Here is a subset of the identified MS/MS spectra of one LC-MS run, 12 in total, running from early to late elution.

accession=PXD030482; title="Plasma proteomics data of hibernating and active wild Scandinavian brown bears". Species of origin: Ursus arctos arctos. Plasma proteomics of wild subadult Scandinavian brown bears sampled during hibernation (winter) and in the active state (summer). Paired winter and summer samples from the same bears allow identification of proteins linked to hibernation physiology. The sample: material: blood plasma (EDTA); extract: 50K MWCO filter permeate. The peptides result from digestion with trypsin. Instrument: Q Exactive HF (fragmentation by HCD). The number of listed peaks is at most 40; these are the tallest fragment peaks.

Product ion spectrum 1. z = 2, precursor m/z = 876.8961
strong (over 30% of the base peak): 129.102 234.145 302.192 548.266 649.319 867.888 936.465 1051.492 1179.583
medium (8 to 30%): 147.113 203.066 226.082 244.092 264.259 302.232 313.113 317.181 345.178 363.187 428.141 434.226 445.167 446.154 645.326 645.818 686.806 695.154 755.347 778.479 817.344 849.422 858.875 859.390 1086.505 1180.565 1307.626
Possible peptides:
1) ENSDQKDSSLTNAESK (high)
Fragment annotation: y1 (147.113), y2 (234.145), y3 (363.187), y4 (434.226), y5 (548.266), y6 (649.319), y8 (849.422), y9 (936.465), y10 (1051.492), y11 (1179.583), y12 (1307.626), y14^2+ (755.347), b2 (244.092), b4 (446.154), b7 (817.344), y1-H2O (129.102), y3-H2O (345.178), y12-H2O^2+ (645.326), y12-NH3^2+ (645.818), b2-H2O (226.082), b3-H2O (313.113), b4-H2O (428.141), b13-H2O^2+ (686.806), parent-H2O^2+ (867.888), int SD (203.066), int NSDQ (445.167)

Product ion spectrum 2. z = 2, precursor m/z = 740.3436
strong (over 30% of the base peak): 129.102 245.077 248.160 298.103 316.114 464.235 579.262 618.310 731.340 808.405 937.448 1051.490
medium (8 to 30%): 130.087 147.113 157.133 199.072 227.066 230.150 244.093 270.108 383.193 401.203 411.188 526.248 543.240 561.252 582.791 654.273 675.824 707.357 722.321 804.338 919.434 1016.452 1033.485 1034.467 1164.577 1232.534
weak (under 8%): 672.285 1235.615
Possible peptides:
1) EDALNETKDSETK (high)
Fragment annotation: y1 (147.113), y2 (248.160), y4 (464.235), y5 (579.262), y6 (707.357), y7 (808.405), y8 (937.448), y9 (1051.490), y9^2+ (526.248), y10 (1164.577), y10^2+ (582.791), y11 (1235.615), y11^2+ (618.310), y12^2+ (675.824), b2 (245.077), b3 (316.114), b5 (543.240), b6 (672.285), b9 (1016.452), b11 (1232.534), y1-H2O (129.102), y1-NH3 (130.087), y2-H2O (230.150), y5-H2O (561.252), y8-H2O (919.434), y9-H2O (1033.485), y9-NH3 (1034.467), b2-H2O (227.066), b3-H2O (298.103), b4-H2O (411.188), b6-H2O (654.273), parent-H2O^2+ (731.340), int NE (244.093)

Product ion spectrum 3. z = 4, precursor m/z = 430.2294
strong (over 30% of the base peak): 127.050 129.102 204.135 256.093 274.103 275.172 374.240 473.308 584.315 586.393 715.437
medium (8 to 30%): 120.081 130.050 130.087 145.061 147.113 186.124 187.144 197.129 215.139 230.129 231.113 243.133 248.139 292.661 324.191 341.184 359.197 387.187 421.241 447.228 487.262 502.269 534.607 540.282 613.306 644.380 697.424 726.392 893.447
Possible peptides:
1) VNTRPSGIPDRFSGSK (fairly high)
Fragment annotation: y1 (147.113), y6^2+ (341.184), y8 (893.447), y8^2+ (447.228), y14^3+ (502.269), y15^3+ (540.282), y1-H2O (129.102), y1-NH3 (130.087), a2 (186.124), immonium F (120.081)
Looks chimeric with: GSELVVAGK (2+, m/z 430.25): b2 (145.061), y2 (204.135), b3 (274.103), y3 (275.172), y4 (374.240), b4 (387.187), y5 (473.308), y6 (586.393), y7 (715.437)

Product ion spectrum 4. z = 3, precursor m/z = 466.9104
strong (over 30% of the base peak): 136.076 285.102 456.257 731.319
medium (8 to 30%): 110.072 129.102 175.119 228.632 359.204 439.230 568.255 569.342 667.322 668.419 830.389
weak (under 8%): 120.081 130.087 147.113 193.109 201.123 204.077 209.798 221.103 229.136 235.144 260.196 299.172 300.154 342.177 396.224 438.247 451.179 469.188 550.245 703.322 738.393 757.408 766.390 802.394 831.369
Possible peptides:
1) HM[Oxidation]PSVYVLPPSR (high)
Fragment annotation: y1 (175.119), y3 (359.204), y4 (456.257), y4^2+ (228.632), y5 (569.342), b2 (285.102), b4 (469.188), b5 (568.255), b6 (731.319), b7 (830.389), y3-NH3 (342.177), y4-H2O (438.247), y4-NH3 (439.230), b2-CH4SO (221.103), b4-H2O (451.179), b5-H2O (550.245), b6-CH4SO (667.322), b7-CH4SO (766.390), a6 (703.322), a7 (802.394), immonium H (110.072), immonium Y (136.076), y4^2+ M+1 (229.136)

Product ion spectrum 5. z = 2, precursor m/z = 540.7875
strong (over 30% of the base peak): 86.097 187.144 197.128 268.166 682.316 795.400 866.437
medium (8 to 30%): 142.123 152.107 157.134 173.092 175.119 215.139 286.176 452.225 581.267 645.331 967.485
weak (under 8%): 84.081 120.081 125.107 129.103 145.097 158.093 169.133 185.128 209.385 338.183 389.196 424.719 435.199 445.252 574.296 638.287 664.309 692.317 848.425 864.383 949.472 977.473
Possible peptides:
1) LTALTENYR (high)
Fragment annotation: y1 (175.119), y2 (338.183), y3 (452.225), y4 (581.267), y5 (682.316), y6 (795.400), y7 (866.437), y8 (967.485), b2 (215.139), b3 (286.176), y1-NH3 (158.093), y3-NH3 (435.199), y5-H2O (664.309), y6-H2O^2+ (389.196), y7-H2O (848.425), y7-H2O^2+ (424.719), y8-H2O (949.472), b2-H2O (197.128), b3-H2O (268.166), a2 (187.144), int TA-CO (145.097), int AL-CO (157.134), int TA (173.092), int AL (185.128), immonium L/I (86.097)

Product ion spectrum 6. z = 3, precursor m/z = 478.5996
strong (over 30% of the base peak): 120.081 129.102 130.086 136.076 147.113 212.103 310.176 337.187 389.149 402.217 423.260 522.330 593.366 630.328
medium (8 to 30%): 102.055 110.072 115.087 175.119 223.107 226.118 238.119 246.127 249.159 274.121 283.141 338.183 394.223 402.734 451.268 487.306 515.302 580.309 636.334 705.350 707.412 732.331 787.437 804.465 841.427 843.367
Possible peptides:
1) KIC[Carbamidomethyl]LDPNAVLYK (high)
Fragment annotation: y1 (147.113), y2 (310.176), y3 (423.260), y4 (522.330), y5 (593.366), y6 (707.412), y7 (804.465), y7^2+ (402.734), b3 (402.217), b4 (515.302), b5 (630.328), b7 (841.427), y1-H2O (129.102), y1-NH3 (130.086), y7-NH3 (787.437), y7-NH3^2+ (394.223), a4 (487.306), int PN (212.103), int IC[Carbamidomethyl]-CO (246.127), int IC[Carbamidomethyl] (274.121), int PNA (283.141), int C[Carbamidomethyl]LD (389.149), immonium Y (136.076)

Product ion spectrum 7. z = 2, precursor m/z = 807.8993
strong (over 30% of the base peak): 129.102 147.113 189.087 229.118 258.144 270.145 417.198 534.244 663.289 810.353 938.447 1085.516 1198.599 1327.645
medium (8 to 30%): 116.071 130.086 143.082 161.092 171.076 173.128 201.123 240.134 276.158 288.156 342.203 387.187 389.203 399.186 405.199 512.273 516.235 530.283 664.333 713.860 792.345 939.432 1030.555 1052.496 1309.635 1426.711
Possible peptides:
1) STVELFKFEEEEK (high)
Fragment annotation: y1 (147.113), y2 (276.158), y3 (405.199), y4 (534.244), y5 (663.289), y6 (810.353), y7 (938.447), y8 (1085.516), y9 (1198.599), y10 (1327.645), y11 (1426.711), y11^2+ (713.860), b2 (189.087), b3 (288.156), b4 (417.198), b5 (530.283), y1-H2O (129.102), y1-NH3 (130.086), y2-H2O (258.144), y3-H2O (387.187), y4-H2O (516.235), y6-H2O (792.345), y10-H2O (1309.635), b2-H2O (171.076), b3-H2O (270.145), b4-H2O (399.186), b5-H2O (512.273), a2 (161.092), a4 (389.203), int TV-CO (173.128), int TV (201.123), int VE (229.118), int VEL (342.203)

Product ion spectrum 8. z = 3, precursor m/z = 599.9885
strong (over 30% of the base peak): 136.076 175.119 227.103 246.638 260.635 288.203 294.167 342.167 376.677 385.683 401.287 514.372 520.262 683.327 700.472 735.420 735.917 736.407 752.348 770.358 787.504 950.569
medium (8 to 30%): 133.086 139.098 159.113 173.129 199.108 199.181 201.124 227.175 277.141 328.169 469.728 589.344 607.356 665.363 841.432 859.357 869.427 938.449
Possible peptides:
1) VHAVLSPAGTEATFELR (fairly high)
Fragment annotation: y1 (175.119), y2 (288.203), y5 (665.363), b6 (607.356), y16-NH3^2+ (841.432), b6-H2O (589.344)

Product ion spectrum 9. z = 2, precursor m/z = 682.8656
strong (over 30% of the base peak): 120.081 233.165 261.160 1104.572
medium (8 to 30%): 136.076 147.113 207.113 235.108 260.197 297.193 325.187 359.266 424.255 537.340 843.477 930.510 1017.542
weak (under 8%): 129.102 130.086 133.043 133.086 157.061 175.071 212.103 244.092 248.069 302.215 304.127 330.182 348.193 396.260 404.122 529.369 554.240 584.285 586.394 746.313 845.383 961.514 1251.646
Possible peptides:
1) LFSSSC[Carbamidomethyl]PGGIVLK (high)
Fragment annotation: y1 (147.113), y2 (260.197), y3 (359.266), y5 (529.369), y6 (586.394), y8 (843.477), y9 (930.510), y10 (1017.542), y11 (1104.572), y12 (1251.646), b2 (261.160), b3 (348.193), y1-H2O (129.102), y1-NH3 (130.086), b3-H2O (330.182), a2 (233.165), int SS-H2O (157.061), int SS (175.071), int FS-CO (207.113), int PGG (212.103), int FS (235.108), int SC[Carbamidomethyl] (248.069), int PGGI (325.187), int PGGIV (424.255), int PGGIVL (537.340), immonium F (120.081), immonium C(cam) (133.043)

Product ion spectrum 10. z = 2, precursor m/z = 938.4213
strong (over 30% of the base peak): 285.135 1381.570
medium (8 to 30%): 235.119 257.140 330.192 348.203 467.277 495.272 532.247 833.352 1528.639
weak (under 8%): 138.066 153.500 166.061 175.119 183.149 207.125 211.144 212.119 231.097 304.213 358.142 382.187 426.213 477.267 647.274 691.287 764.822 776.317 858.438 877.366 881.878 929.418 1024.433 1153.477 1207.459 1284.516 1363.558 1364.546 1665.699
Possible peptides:
1) LPHFPMEFTEDNQDR (high)
Fragment annotation: y1 (175.119), y4 (532.247), y5 (647.274), y6 (776.317), y7 (877.366), y8 (1024.433), y9 (1153.477), y10 (1284.516), y11 (1381.570), y11^2+ (691.287), y12 (1528.639), y12^2+ (764.822), y13 (1665.699), y13^2+ (833.352), y14^2+ (881.878), b2 (211.144), b3 (348.203), b4 (495.272), y11-H2O (1363.558), y11-NH3 (1364.546), b3-H2O (330.192), a2 (183.149), a4 (467.277), parent-H2O^2+ (929.418), int PH-CO (207.125), int TE (231.097), int PH (235.119), int HF-CO (257.140), int HF (285.135), int PME (358.142), int PHF (382.187)

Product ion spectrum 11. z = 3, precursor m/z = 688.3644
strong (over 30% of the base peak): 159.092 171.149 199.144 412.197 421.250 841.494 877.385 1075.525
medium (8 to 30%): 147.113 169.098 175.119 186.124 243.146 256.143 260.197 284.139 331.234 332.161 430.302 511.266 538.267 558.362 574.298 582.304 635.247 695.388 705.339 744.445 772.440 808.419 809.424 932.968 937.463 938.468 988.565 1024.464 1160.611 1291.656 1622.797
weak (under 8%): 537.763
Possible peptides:
1) VVGGKPAYMGDFPWQVAIK (high)
Fragment annotation: y1 (147.113), y2 (260.197), y3 (331.234), y4 (430.302), y5 (558.362), y6 (744.445), y7 (841.494), y7^2+ (421.250), y8 (988.565), y10 (1160.611), y11 (1291.656), y14 (1622.797), y17^2+ (932.968), b2 (199.144), b8 (772.440), b11 (1075.525), b11^2+ (538.267), a2 (171.149), int PA (169.098), int GK (186.124), int GGK (243.146), int PW-CO (256.143), int PW (284.139), int PAY (332.161), int PWQ (412.197), int PWQV (511.266), int PWQVA (582.304), int PAYMGD (635.247), int PWQVAI (695.388), immonium W (159.092)

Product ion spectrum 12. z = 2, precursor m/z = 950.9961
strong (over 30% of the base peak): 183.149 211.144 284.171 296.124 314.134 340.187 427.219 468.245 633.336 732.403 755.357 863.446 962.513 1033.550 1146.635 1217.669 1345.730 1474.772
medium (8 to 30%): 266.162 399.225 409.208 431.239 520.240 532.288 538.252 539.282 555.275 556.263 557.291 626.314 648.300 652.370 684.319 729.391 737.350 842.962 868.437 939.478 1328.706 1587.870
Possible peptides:
1) [Acetyl]-SSPLEQALAVMVTTFHK (high)
Fragment annotation: y2 (284.171), y3 (431.239), y4 (532.288), y5 (633.336), y6 (732.403), y7 (863.446), y8 (962.513), y9 (1033.550), y10 (1146.635), y11 (1217.669), y12 (1345.730), y13 (1474.772), y14 (1587.870), y15^2+ (842.962), b3 (314.134), b4 (427.219), b5 (556.263), b6 (684.319), b7 (755.357), b8 (868.437), b9 (939.478), y2-H2O (266.162), y12-NH3 (1328.706), b3-H2O (296.124), b4-H2O (409.208), b5-H2O (538.252), b7-H2O (737.350), a4 (399.225), int PL-CO (183.149), int PL (211.144), int PLE (340.187), int PLEQ (468.245), int PLEQA (539.282), int PLEQAL (652.370)